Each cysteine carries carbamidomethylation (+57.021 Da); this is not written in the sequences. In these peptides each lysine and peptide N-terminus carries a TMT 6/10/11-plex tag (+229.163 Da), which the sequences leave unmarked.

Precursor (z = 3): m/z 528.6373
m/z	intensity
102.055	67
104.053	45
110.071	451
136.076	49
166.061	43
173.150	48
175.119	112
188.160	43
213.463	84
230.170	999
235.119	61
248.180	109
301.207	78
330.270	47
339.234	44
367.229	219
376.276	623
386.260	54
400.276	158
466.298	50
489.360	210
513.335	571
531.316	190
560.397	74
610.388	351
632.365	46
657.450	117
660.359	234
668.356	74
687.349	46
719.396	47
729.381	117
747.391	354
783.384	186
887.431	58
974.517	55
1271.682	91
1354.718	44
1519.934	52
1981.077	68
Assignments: immonium E 102.055; immonium M 104.053; immonium H 110.071; cleaved tag 230.170; internal PH 235.119; b1 301.207; y1 376.276; b2 400.276; y2 513.335; b3 531.316; y3 610.388; a4 632.365; b4 660.359; a5 719.396; b5-18 729.381; b5 747.391; b7 974.517
Peptide: AVMESINPHK - firm, 99%
Modifications: only the fixed ones
Molecular formula: C64[13C]8H120N16[15N]2O19S
Precursor error: -0.4 ppm
Share of listed intensity explained: 70%
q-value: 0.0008
From protein: Elongator complex protein 1 (ELP1, O95163)
Location: 825-834
Protein's organism: Homo sapiens

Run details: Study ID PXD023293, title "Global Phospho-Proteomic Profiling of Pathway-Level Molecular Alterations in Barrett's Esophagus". The biological material was derived from Homo sapiens. For digestion, trypsin was used. The spectra were recorded on Q Exactive HF-X. Multiply charged fragments may be listed at their singly charged m/z, since the data were charge-deconvoluted.